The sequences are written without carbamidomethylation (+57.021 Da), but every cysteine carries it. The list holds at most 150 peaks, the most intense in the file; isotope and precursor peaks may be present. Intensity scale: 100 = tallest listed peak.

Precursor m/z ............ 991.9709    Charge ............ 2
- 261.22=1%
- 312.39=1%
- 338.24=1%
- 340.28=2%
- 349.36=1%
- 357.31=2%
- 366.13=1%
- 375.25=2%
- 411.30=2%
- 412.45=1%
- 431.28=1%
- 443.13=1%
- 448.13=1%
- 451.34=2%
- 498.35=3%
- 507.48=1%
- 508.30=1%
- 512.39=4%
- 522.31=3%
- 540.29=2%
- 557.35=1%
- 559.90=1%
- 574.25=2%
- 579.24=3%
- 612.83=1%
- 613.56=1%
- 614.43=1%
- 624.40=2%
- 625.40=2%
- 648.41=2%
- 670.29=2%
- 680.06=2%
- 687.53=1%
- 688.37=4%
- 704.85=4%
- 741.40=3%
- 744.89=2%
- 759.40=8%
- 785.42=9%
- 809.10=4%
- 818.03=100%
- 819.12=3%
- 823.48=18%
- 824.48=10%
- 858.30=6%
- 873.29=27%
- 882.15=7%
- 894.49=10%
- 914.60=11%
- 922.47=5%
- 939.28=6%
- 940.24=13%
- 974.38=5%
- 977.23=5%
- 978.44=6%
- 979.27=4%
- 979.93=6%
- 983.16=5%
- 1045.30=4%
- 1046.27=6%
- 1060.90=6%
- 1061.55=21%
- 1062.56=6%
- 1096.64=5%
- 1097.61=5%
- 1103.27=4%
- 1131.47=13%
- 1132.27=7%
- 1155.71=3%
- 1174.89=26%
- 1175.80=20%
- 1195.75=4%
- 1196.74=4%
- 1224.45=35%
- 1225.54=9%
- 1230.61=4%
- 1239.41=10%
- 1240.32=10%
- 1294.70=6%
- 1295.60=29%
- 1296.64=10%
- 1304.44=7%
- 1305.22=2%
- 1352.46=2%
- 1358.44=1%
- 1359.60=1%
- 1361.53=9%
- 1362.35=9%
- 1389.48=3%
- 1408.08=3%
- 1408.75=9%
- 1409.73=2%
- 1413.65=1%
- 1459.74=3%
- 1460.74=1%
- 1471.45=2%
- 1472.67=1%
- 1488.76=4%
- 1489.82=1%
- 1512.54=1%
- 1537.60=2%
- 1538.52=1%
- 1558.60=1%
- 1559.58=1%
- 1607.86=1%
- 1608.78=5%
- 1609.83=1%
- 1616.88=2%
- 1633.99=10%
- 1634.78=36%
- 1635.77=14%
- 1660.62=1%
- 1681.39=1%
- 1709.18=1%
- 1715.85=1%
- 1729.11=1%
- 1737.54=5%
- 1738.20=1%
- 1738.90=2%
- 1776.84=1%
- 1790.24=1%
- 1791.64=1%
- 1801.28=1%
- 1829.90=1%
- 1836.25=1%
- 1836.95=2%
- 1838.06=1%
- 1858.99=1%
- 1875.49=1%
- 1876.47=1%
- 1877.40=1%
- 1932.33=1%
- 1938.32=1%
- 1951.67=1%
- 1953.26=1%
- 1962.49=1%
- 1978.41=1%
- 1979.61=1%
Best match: GYQPELAYFECLHEVK (prob. 99%)
Calculated monoisotopic mass: 1981.9244 Da
Explained intensity: 48%
Backbone bonds with an ion: 12 of 15
Neutral mass: 1981.927 Da
Specificity: one end was not made by the enzyme
Identified fragments: [(375.25, "y3"), (512.39, "y4"), (625.40, "y5"), (785.42, "y6"), (914.60, "y7"), (1061.55, "y8"), (1224.45, "y9"), (1295.60, "y10"), (1408.75, "y11"), (704.85, "y11^2"), (1634.78, "y13"), (818.03, "y13^2"), (882.15, "y14^2"), (688.37, "b6"), (759.40, "b7"), (922.47, "b8"), (1608.78, "b13"), (1836.95, "b15"), (522.31, "y8-H2O^2"), (741.40, "b7-H2O"), (894.49, "a8"), (983.16, "precursor-H2O^2"), (1062.56, "y8 M+1"), (1225.54, "y9 M+1"), (1296.64, "y10 M+1"), (1409.73, "y11 M+1"), (1609.83, "b13 M+1"), (1635.77, "y13 M+1"), (1838.06, "b15 M+1")]

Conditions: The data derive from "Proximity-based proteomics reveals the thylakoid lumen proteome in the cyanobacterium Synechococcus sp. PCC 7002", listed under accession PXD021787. Species in the dataset: Synechococcus sp. and Picosynechococcus sp. PCC 7002. Sample details: strain: PCC 7002; material: cells; medium: A+ medium, 37 °C, continuous light; treatment: biotin-phenol 2.5 mM 30 min then H2O2 10 mM 1 min (APEX2 labelling); extract: streptavidin enrichment of biotinylated proteins, on-bead trypsin digest. The peptides result from digestion with trypsin. Data were collected on Q Exactive HF-X. Fragment m/z values are accurate only to about 0.5.